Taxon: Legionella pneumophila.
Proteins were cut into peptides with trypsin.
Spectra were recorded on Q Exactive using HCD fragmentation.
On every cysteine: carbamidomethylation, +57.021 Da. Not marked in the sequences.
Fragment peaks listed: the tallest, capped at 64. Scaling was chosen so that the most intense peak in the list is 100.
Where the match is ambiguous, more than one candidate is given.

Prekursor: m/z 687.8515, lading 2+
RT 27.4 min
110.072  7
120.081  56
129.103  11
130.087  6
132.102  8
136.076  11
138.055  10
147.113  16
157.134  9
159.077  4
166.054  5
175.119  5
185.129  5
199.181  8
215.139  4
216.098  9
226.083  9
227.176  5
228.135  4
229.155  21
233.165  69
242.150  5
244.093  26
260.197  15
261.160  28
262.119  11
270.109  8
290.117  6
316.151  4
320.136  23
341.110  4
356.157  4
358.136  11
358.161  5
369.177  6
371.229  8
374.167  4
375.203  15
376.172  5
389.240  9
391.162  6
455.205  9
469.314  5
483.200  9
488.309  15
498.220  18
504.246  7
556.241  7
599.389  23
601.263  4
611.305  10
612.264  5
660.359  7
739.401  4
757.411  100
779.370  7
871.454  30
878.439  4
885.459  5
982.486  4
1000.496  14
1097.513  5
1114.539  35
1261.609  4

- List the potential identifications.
    LFNENPGDVEIK 99%

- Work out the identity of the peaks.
  147.113 is y1 | 260.197 is y2 | 389.240 is y3 | 488.309 is y4 | 660.359 is y6 | 757.411 is y7 | 871.454 is y8 | 1000.496 is y9 | 1114.539 is y10 | 1261.609 is y11 | 261.160 is b2 | 375.203 is b3 | 504.246 is b4 | 129.103 is y1-H2O | 130.087 is y1-NH3 | 371.229 is y3-H2O | 739.401 is y7-H2O | 982.486 is y9-H2O | 1097.513 is y10-NH3 | 601.263 is b5-NH3 | 233.165 is a2 | 216.098 is internal NE-CO | 226.083 is internal NE-H2O | 244.093 is internal NE | 262.119 is internal FN | 270.109 is internal PGD | 358.136 is internal NEN | 369.177 is internal PGDV | 391.162 is internal FNE | 498.220 is internal PGDVE | 611.305 is internal PGDVEI | 120.081 is imm F

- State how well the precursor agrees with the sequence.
  The computed m/z is 687.8486; the error is therefore +4.2 ppm.

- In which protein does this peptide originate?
  Efflux transporter outer membrane subunit (JBJ86_06695, A0AAN5PG54), residues 240 to 251 (not unique: other genes encoding it, 1).

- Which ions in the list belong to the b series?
  b2, b3 and b4.